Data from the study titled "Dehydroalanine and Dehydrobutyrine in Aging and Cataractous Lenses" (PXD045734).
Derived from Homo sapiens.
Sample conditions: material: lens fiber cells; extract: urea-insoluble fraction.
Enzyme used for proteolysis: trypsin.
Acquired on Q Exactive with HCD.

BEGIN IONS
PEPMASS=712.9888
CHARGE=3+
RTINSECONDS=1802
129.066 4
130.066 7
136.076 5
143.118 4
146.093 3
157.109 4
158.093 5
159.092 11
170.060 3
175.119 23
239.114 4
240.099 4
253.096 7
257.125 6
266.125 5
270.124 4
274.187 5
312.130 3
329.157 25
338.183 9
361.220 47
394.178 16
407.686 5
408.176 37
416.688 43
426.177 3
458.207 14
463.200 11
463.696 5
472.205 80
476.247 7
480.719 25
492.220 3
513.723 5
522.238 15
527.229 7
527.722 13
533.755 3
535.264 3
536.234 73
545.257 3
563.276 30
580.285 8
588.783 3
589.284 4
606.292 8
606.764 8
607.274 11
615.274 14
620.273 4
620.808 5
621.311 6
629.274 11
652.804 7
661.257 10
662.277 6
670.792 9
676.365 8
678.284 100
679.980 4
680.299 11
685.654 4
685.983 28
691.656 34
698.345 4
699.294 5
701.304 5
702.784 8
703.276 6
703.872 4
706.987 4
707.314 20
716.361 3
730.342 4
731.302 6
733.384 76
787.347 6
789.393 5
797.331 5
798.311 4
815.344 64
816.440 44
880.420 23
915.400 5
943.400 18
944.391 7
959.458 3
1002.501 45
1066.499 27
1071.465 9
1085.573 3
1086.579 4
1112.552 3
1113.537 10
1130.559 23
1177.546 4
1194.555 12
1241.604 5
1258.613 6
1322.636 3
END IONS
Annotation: 678.284: b6, 472.205: b8^2+, 733.384: y7, 536.234: b9^2+, 815.344: b7, 361.220: y3, 1002.501: y9-64, 408.176: b7^2+, 691.656: precursor-64^3+, 563.276: y5, 1066.499: y9, 329.157: b3, 175.119: y1, 880.420: y8, 1130.559: y10-64, 707.314: precursor-17^3+, 943.400: b8, 527.722: b9-17^2+, 1194.555: y10, 463.200: b8-18^2+, 159.092: imm. W, 629.274: b10^2+, 661.257: b6-17, 1071.465: b9, 676.365: y6, 527.229: b9-18^2+, 476.247: y4, 652.804: y11-18^2+, 731.302: b12^2+, 1258.613: y11-64, 787.347: a7, 257.125: internal QQ, 797.331: b7-18, 158.093: y1-17, 463.696: b8-17^2+, 266.125: internal HQ, 274.187: y2, 136.076: imm. Y, 589.284: y10-18^2+ isotope, 620.273: b10-18^2+, 798.311: b7-17, 730.342: y12^2+, 698.345: y12-64^2+, 706.987: precursor-18^3+, 157.109: y1-18, 312.130: b3-17, 588.783: y10-18^2+, 492.220: b4, 716.361: y7-17, 533.755: y9^2+
Call: RGDYADHQQWM(ox)GLSDSVR (confident, 99%)
PTMs: oxidation on M11; Chemical formula: C89H133N29O31S; Monoisotopic mass: 2135.9443 Da; Explained intensity: 69%; Backbone bonds with an ion: 14 of 17; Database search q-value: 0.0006; Protein match: Gamma-crystallin D (CRYGD, P07320); Stretches of unproven order: R1-D3, A5-D6